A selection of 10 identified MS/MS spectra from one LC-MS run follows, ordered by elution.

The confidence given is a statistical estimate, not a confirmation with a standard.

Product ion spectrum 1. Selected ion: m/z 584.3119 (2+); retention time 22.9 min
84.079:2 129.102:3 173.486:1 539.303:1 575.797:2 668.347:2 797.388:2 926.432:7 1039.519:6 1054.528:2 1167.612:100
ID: KLEEERHNL
Confidence in the match: 0.90
Peak annotations:
539.303: y4
575.797: parent-17^2+
668.347: y5
797.388: y6
926.432: y7
1039.519: y8
1167.612: parent

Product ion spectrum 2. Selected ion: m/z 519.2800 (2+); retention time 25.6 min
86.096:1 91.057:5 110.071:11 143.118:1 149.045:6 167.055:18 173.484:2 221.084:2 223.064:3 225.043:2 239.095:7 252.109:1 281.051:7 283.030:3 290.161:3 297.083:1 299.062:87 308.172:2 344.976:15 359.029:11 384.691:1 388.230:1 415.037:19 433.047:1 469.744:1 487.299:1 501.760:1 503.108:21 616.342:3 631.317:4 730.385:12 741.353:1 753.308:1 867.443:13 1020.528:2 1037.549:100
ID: GLHNEVNRV
Confidence in the match: 0.90
Peak annotations:
86.096: Imm-L/I
110.071: Imm-H
143.118: a2
290.161: b3-18
308.172: b3
388.230: y3
487.299: y4
616.342: y5
730.385: y6
867.443: y7
1037.549: parent

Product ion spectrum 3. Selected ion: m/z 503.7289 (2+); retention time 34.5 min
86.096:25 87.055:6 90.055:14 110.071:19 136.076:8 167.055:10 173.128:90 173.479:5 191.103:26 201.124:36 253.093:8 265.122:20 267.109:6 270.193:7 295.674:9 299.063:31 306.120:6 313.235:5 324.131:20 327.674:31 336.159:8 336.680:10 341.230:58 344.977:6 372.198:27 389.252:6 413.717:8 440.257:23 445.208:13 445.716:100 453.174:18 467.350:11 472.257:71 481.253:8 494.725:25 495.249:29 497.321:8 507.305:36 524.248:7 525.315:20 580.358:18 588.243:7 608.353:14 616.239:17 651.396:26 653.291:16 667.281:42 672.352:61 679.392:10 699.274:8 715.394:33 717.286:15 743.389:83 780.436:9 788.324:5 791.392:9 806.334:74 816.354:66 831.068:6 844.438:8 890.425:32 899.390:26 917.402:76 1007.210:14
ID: SLADHEYTA
Confidence in the match: 0.99
Peak annotations:
86.096: Imm-L/I
90.055: y1
110.071: Imm-H
136.076: Imm-Y
173.128: a2
191.103: y2
201.124: b2
324.131: internal ADH
336.159: y3-18
453.174: internal ADHE
494.725: parent-18^2+
524.248: b5
653.291: b6
717.286: y6-18
788.324: y7-18
806.334: y7
816.354: b7
899.390: b8-18
917.402: b8

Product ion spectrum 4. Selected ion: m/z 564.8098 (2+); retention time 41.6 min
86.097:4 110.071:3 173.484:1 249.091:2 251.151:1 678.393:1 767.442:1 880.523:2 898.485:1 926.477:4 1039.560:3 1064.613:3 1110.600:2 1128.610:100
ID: M[+15.9949]TLEKGLHLA
Confidence in the match: 0.90
Peak annotations:
86.097: Imm-L/I
110.071: Imm-H
249.091: b2
767.442: y7
880.523: y8
898.485: a8
926.477: b8
1039.560: b9
1128.610: parent

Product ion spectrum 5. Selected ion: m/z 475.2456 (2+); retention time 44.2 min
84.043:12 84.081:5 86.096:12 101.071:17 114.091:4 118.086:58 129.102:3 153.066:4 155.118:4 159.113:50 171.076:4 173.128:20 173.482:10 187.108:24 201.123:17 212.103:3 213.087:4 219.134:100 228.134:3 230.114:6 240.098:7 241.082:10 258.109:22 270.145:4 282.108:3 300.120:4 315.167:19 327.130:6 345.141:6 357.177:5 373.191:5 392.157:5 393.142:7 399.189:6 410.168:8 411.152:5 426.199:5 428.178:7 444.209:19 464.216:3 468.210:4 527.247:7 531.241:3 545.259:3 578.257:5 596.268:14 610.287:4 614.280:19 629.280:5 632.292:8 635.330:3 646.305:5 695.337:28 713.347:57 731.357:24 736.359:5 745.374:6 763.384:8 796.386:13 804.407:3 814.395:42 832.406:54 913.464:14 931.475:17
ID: SVQESTVTV
Confidence in the match: 0.99
Peak annotations:
84.043: Imm-E-18
101.071: Imm-Q
118.086: y1
159.113: a2
187.108: b2
201.123: y2-18
219.134: y2
228.134: internal VQ
230.114: internal QE-28
240.098: internal QE-18
258.109: internal QE
315.167: b3
327.130: internal QES-18
345.141: internal QES
357.177: internal VQE
426.199: b4-18
444.209: b4
531.241: b5
614.280: b6-18
632.292: b6
635.330: y6
713.347: b7-18
731.357: b7
745.374: y7-18
763.384: y7
804.407: a8
814.395: b8-18
832.406: b8

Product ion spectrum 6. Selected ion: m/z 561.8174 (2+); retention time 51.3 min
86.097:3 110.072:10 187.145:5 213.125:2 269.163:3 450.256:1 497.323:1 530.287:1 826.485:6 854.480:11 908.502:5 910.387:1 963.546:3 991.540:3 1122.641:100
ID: TLDGRTPLHL
Confidence in the match: 0.90
Peak annotations:
86.097: Imm-L/I
110.072: Imm-H
187.145: a2
269.163: y2
854.480: b8
908.502: y8
991.540: b9

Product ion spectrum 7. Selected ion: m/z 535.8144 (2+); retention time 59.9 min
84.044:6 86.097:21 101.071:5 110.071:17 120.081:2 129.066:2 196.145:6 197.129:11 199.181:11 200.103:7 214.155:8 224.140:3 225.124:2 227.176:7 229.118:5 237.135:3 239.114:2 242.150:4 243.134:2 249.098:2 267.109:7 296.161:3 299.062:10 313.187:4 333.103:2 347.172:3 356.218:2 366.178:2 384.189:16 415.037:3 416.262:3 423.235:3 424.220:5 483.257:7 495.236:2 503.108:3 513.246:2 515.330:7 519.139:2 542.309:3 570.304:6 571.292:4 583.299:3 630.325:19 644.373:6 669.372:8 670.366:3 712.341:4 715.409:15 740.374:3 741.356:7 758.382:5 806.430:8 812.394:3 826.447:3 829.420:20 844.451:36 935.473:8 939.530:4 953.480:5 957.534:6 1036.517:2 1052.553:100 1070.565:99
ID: LLEAEVRQL
Confidence in the match: 0.99
Peak annotations:
84.044: Imm-E-18
86.097: Imm-L/I
101.071: Imm-Q
199.181: a2
227.176: b2
243.134: y2-17
356.218: b3
416.262: y3
515.330: y4
644.373: y5
715.409: y6
826.447: y7-18
844.451: y7
939.530: b8
957.534: y8
Apparently also in the isolation window: QLAQFVHEV (2+), giving b2 242.150, b3 313.187, y3 384.189, y4 483.257, y5 630.325, y6 758.382, y7 829.420, b8 953.480

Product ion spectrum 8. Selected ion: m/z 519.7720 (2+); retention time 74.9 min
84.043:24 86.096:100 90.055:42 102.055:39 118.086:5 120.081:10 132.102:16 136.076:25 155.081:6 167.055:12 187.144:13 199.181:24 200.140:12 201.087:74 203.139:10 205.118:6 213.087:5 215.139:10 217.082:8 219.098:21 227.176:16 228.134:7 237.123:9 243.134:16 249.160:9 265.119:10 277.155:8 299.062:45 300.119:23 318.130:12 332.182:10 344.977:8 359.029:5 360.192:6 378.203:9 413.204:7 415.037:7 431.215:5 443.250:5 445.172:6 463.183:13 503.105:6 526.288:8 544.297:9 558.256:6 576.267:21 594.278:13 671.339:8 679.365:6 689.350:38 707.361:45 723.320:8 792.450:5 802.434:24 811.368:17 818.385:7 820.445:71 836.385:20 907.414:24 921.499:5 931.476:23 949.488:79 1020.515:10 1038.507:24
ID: LLSETYLEA
Confidence in the match: 0.85
Next best: TYLISELEA (0.15)
Another sequence also explains some of the peaks.
Peak annotations under the best match:
86.096: Imm-L/I
90.055: y1
102.055: Imm-E
136.076: Imm-Y
199.181: a2
201.087: y2-18
215.139: internal LE-28
217.082: internal SE
219.098: y2
227.176: b2
237.123: internal TY-28
243.134: internal LE
249.160: internal YL-28
265.119: internal TY
277.155: internal YL
300.119: internal SET-18
318.130: internal SET
332.182: y3
360.192: internal TYL-18
378.203: internal TYL
431.215: internal LSET
443.250: b4
526.288: b5-18
544.297: b5
679.365: a6
689.350: b6-18
707.361: b6
792.450: a7
802.434: b7-18
820.445: b7
921.499: a8
931.476: b8-18
949.488: b8

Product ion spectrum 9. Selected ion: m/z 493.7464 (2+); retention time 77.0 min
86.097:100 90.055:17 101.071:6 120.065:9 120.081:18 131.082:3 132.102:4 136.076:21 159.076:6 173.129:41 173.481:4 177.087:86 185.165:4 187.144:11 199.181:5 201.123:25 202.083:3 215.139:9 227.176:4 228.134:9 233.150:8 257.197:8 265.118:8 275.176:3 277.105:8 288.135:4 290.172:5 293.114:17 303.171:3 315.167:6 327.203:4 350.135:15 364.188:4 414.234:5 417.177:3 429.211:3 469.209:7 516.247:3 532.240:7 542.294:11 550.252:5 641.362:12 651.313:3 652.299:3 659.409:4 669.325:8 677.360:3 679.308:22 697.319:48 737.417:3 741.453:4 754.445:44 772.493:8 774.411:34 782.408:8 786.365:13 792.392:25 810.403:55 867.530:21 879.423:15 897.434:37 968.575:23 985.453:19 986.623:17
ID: TVYEGFISA
Confidence in the match: 0.98
Peak annotations:
86.097: Imm-L/I
90.055: y1
120.081: Imm-F
136.076: Imm-Y
159.076: y2-18
173.129: a2
177.087: y2
201.123: b2
265.118: internal YE-28
290.172: y3
293.114: internal YE
350.135: internal YEG
364.188: b3
532.240: b5-18
550.252: b5
669.325: a6
679.308: b6-18
697.319: b6
782.408: a7
786.365: y7
792.392: b7-18
810.403: b7
879.423: b8-18
897.434: b8

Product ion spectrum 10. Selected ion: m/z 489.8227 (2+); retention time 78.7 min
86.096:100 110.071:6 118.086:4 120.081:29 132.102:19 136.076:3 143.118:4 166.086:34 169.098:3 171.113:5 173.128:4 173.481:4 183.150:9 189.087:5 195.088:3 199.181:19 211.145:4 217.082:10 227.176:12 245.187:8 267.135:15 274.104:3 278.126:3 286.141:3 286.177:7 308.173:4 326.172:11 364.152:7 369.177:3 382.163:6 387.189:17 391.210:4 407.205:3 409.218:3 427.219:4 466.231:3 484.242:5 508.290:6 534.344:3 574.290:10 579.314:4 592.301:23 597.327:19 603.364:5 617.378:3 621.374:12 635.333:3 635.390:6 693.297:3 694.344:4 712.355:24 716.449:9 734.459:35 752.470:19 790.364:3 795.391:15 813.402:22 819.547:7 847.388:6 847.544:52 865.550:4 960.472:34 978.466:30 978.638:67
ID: ILLGHTVII
Confidence in the match: 0.99
Peak annotations:
86.096: Imm-L/I
110.071: Imm-H
132.102: y1
199.181: a2
227.176: b2
245.187: y2
308.173: internal LGH
409.218: internal LGHT
534.344: b5
617.378: b6-18
621.374: y6-18
635.390: b6
716.449: b7-18
734.459: b7
752.470: y7
819.547: a8
847.544: b8
865.550: y8
978.638: parent

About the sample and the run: Sample: Homo sapiens. Sample conditions: run type: fraction series; strain: SK-N-MC expressing HLA-A*02:01; material: cells; health: Ewing sarcoma; treatment: untreated; extract: HLA class I peptides (bb7.2 immunoprecipitation); fraction: 1. Sample preparation did not include digestion with a protease. The data come from Orbitrap Fusion.